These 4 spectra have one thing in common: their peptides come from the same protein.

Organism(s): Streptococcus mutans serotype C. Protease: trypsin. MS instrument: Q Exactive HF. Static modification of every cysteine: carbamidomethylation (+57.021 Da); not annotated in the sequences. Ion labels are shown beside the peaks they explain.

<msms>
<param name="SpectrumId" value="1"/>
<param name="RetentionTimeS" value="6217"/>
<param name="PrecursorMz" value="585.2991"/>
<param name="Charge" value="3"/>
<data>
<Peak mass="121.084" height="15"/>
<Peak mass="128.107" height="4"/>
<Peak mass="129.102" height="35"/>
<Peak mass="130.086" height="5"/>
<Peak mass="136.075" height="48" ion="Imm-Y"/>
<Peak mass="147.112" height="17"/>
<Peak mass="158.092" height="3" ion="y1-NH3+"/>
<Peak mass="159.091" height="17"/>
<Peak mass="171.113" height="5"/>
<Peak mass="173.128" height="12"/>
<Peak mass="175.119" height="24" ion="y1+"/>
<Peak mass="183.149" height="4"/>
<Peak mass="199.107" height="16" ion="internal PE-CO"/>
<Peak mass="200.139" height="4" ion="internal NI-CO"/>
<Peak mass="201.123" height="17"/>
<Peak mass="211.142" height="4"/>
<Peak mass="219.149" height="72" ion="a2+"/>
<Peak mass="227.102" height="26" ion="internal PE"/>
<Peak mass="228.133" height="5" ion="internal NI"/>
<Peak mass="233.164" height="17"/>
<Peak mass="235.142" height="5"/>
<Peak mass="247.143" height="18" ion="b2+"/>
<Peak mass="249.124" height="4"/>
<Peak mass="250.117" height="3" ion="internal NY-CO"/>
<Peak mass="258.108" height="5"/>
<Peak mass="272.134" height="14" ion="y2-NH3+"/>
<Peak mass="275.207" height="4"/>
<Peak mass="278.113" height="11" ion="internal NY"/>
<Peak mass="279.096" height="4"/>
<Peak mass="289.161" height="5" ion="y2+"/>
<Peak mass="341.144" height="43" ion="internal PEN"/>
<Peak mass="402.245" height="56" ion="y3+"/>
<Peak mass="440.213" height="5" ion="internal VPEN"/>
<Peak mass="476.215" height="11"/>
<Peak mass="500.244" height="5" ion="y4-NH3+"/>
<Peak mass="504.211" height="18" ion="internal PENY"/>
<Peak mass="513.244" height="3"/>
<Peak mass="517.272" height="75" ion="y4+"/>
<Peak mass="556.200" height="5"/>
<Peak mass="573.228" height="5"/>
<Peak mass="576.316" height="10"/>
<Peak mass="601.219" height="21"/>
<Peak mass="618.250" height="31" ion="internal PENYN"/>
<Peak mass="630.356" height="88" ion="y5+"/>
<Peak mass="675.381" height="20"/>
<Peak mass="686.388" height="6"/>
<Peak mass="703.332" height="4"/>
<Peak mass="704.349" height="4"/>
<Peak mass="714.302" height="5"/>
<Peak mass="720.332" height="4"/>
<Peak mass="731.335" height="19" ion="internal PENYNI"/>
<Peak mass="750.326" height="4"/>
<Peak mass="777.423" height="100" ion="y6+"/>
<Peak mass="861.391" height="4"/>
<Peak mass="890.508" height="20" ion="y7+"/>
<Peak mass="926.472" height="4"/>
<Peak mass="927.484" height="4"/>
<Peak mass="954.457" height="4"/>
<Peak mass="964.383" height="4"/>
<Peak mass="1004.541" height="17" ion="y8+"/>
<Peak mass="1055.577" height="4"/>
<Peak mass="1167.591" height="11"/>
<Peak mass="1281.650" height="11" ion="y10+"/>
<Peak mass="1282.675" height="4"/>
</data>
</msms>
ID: FVPENYNIFLDINR
Confidence: almost certain

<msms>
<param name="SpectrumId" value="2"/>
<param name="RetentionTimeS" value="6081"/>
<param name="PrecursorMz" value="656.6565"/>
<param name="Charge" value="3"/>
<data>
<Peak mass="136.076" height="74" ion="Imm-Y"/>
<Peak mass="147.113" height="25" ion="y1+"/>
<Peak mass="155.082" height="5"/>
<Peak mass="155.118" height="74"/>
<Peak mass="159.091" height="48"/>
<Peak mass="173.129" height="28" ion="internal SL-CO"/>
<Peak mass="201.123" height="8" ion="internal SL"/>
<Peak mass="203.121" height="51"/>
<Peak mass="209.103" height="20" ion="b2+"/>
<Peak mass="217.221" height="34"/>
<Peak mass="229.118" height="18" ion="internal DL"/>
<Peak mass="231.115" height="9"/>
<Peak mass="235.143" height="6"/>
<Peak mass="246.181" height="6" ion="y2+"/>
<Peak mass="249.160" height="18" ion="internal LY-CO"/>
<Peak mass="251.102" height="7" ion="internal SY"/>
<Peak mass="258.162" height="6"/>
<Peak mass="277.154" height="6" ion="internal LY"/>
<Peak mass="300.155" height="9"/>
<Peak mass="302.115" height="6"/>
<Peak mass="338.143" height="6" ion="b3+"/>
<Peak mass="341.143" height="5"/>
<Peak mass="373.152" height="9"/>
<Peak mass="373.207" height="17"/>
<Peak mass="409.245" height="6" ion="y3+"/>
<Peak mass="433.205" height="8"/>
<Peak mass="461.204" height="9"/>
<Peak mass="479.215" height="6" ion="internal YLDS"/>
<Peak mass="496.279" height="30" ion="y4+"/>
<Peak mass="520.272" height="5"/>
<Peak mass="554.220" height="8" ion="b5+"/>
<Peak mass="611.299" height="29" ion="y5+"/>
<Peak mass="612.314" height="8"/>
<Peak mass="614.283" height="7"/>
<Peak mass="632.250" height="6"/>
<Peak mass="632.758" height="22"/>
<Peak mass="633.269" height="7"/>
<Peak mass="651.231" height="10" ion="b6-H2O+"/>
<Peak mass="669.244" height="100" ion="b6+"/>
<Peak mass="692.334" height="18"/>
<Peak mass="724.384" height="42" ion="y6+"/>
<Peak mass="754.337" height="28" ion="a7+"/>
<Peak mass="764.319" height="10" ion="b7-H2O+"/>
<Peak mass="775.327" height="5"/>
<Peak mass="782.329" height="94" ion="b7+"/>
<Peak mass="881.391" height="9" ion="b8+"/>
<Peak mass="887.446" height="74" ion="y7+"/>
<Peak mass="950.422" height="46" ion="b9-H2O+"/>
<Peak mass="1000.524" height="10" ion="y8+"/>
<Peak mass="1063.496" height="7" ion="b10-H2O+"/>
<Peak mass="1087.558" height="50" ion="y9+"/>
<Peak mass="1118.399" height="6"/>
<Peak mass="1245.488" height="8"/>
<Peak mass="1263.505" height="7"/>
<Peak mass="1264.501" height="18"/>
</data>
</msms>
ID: HAETDDLVSLYLDSYVK
Confidence: almost certain

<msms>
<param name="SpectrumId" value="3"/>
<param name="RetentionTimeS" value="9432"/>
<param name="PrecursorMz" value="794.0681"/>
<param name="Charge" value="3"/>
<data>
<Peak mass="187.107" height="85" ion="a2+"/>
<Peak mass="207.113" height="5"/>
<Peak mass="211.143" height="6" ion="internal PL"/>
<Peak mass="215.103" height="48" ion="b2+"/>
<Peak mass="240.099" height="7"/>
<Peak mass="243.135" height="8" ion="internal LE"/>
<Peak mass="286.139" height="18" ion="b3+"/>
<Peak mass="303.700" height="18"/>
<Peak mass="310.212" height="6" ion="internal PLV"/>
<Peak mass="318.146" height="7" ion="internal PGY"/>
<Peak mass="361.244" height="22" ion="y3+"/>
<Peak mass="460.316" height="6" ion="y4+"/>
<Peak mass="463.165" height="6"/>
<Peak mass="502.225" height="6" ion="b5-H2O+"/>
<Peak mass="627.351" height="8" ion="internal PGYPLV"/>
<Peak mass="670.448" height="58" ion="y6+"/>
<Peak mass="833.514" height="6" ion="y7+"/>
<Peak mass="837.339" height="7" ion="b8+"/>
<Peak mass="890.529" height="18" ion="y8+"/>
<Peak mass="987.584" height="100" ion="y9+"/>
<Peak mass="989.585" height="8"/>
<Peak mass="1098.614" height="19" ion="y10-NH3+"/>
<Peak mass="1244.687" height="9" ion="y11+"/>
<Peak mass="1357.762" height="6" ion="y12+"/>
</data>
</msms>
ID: DVASFMDAWLEQPGYPLVTLK
Confidence: almost certain

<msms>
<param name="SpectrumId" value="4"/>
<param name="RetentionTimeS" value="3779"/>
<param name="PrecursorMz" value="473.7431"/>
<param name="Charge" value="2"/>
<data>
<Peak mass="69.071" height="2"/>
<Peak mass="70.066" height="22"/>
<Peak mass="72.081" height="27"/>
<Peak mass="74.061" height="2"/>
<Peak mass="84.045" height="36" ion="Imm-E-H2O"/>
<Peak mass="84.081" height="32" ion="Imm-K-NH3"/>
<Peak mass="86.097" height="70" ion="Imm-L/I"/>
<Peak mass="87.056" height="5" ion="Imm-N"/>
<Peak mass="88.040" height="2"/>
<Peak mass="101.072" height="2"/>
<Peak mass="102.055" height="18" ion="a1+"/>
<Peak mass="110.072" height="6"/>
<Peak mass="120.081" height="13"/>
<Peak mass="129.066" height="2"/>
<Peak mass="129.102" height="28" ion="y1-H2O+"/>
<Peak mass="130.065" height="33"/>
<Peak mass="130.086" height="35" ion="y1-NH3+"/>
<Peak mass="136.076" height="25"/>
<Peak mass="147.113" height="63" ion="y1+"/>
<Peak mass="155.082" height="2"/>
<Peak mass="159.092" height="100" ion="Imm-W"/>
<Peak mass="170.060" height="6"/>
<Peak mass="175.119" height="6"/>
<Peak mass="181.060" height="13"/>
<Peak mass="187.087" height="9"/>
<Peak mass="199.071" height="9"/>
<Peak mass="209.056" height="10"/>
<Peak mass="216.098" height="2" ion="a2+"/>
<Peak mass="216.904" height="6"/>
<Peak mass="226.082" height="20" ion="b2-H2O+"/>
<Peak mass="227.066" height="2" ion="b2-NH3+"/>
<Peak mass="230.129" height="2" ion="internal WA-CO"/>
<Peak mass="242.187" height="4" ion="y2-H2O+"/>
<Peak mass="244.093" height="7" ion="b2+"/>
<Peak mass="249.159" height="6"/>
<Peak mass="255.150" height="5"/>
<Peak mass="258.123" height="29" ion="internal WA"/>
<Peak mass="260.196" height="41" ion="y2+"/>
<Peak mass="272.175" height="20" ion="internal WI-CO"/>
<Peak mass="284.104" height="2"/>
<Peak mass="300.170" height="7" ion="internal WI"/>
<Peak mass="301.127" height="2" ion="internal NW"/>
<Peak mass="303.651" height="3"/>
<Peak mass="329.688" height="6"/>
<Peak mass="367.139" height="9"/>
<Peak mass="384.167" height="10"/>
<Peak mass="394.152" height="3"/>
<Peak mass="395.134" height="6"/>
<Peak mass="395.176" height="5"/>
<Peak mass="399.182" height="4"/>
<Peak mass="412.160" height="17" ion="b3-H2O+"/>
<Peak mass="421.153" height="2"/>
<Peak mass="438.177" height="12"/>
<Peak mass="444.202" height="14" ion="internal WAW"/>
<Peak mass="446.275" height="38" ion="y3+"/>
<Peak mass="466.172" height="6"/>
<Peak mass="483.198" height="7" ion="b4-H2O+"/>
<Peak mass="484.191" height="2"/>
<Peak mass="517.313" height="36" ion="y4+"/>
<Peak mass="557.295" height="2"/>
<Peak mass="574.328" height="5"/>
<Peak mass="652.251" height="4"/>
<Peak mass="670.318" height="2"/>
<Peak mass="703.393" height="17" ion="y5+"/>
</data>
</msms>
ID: ENWAWIK
Confidence: almost certain

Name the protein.
Aminopeptidase (IGS65_002615, A0AAX1K4D9).

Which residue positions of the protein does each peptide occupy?
FVPENYNIFLDINR (11-24), DVASFMDAWLEQPGYPLVTLK (430-450), HAETDDLVSLYLDSYVK (687-703), ENWAWIK (767-773).

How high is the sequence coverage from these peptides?
The peptides include 59 of the 849 residues of the protein (7%).